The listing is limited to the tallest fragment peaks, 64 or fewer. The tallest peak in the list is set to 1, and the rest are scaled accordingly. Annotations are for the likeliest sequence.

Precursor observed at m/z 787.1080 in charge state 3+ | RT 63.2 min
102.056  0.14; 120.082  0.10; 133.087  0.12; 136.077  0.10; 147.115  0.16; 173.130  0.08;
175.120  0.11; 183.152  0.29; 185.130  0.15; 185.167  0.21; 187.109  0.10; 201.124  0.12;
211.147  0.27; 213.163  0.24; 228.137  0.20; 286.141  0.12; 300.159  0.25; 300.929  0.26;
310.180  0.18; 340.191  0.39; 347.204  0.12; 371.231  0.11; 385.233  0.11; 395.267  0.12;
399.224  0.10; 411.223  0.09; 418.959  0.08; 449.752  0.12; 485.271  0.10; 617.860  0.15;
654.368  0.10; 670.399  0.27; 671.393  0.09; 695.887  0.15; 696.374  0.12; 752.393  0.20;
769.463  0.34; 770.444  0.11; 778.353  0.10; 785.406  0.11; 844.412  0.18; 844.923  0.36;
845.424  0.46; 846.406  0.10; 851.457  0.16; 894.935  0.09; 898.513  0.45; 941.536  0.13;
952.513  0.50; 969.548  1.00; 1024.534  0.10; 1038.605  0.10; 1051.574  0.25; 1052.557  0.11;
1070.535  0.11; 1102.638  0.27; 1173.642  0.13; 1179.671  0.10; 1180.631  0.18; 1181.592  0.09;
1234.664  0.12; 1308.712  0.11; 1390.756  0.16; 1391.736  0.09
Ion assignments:
| m/z | ion |
|---|---|
| 147.115 | y1 |
| 310.180 | y2 |
| 752.393 | y6 |
| 851.457 | y7 |
| 952.513 | y8 |
| 1051.574 | y9 |
| 1180.631 | y10 |
| 1390.756 | y12 |
| 695.887 | y12 2+ |
| 670.399 | b6 |
| 769.463 | b7 |
| 385.233 | b7 2+ |
| 898.513 | b8 |
| 449.752 | b8 2+ |
| 969.548 | b9 |
| 485.271 | b9 2+ |
| 1179.671 | b11 |
| 1308.712 | b12 |
| 300.159 | internal-VEA |
| 340.191 | internal-PLE |
| 102.056 | imm E |
| 136.077 | imm Y |
Best candidate: RLATIDVEAPLEVTVDDLVYK (confidence 99%)
Elemental formula: C106H175N25O35
Error: +14.4 ppm
Explained intensity: 47%
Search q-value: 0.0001
From protein: DNA polymerase I (polA, A0AAW8R8W9)
Order taken from the database: R1-D6, P10-L11, D16-V19

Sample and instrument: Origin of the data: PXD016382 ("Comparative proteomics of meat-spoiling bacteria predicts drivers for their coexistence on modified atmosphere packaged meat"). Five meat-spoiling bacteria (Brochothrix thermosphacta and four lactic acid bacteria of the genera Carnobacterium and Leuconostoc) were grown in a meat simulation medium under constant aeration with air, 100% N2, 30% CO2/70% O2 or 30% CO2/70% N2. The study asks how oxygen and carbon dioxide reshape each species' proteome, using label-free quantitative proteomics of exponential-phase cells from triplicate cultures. The sample: material: bacterial cells; medium: meat simulation medium; time: exponential growth phase. The peptides come from proteins digested with trypsin. MS instrument: Q Exactive HF-X | fragmentation: HCD.